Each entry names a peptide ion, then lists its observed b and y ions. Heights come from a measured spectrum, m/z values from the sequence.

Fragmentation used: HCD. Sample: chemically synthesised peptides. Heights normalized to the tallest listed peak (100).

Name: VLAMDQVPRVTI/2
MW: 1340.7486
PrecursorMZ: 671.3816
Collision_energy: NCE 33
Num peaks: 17
132.102 2 y1
213.160 67 b2
233.150 5 y2
284.197 37 b3
415.237 1 b4
488.319 5 y4
530.264 3 b5
585.372 100 y5
658.323 3 b6
684.440 28 y6
812.499 49 y7
927.526 62 y8
1010.545 2 b9
1058.566 47 y9
1109.614 1 b10
1129.603 94 y10
1242.688 7 y11

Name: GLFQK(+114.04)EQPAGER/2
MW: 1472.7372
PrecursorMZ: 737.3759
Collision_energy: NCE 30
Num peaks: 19
171.113 6 b2
175.119 15 y1
318.181 10 b3
361.183 17 y3
432.220 6 y4
446.240 6 b4
514.760 7 y8²⁺
529.273 100 y5
578.789 12 y9²⁺
652.323 38 y10²⁺
657.331 40 y6
688.378 13 b5
708.865 9 y11²⁺
786.374 64 y7
817.420 10 b6
945.479 15 b7
1028.512 53 y8
1156.571 21 y9
1303.639 6 y10

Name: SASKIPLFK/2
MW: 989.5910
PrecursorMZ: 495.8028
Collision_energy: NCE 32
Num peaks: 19
147.113 35 y1
159.076 35 b2
246.108 5 b3
292.674 4 b6²⁺
294.181 43 y2
373.252 6 y6²⁺
374.203 10 b4
407.265 5 y3
416.768 31 y7²⁺
452.287 15 y8²⁺
487.287 35 b5
504.318 100 y4
584.340 10 b6
617.402 37 y5
697.424 17 b7
745.497 11 y6
832.529 33 y7
844.493 5 b8
903.566 2 y8